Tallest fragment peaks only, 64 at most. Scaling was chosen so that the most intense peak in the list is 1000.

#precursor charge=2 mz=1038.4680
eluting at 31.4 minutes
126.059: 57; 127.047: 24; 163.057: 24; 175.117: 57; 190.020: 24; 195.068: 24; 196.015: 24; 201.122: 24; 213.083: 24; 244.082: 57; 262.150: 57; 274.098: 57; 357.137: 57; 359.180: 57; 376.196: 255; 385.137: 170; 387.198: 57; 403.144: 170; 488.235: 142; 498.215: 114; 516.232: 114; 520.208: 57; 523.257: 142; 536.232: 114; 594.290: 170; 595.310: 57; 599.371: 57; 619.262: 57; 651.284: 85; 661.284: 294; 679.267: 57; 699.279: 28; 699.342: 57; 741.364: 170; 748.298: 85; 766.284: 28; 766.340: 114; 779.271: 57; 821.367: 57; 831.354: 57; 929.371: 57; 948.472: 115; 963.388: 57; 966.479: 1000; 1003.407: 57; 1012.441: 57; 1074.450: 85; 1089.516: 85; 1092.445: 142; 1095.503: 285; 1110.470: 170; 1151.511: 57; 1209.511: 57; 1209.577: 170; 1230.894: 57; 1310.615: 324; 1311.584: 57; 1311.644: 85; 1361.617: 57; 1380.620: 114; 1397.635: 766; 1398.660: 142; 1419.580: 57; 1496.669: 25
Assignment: ETGDIYSTNEPQFAFNSR
Conf.: almost certain, 99%
Also possible: nothing close
Formula: C90H130N24O33
Intensity explained: 69%
Cleavages seen: 13 of 17
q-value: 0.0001
Precursor neutral mass: 2074.921 Da
Order taken from the database: E1-D4, P11-Q12
Interpreted peaks:
mz,ion
966.479,y(8)
1397.635,y(12)
1310.615,y(11)
661.284,b(6)-18
1095.503,y(9)
376.196,y(3)
385.137,b(4)-18
403.144,b(4)
594.290,y(5)
741.364,y(6)
1110.470,b(10)
1209.577,y(10)
488.235,a(5)
523.257,y(4)
1092.445,b(10)-18
948.472,y(8)-18
498.215,b(5)-18
516.232,b(5)
766.340,b(7)
1380.620,y(12)-17
963.388,b(9)-18
175.117,y(1)
262.150,y(2)
213.083,b(2)-18

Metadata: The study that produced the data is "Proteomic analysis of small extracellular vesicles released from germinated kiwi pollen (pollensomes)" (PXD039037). Taxon: Actinidia chinensis. The sample: material: extracellular vesicles from pollen; treatment: germinated pollen; medium: germination medium (10% sucrose, boric acid, calcium nitrate). Digestion: trypsin. Mass spectrometer used: TripleTOF 6600.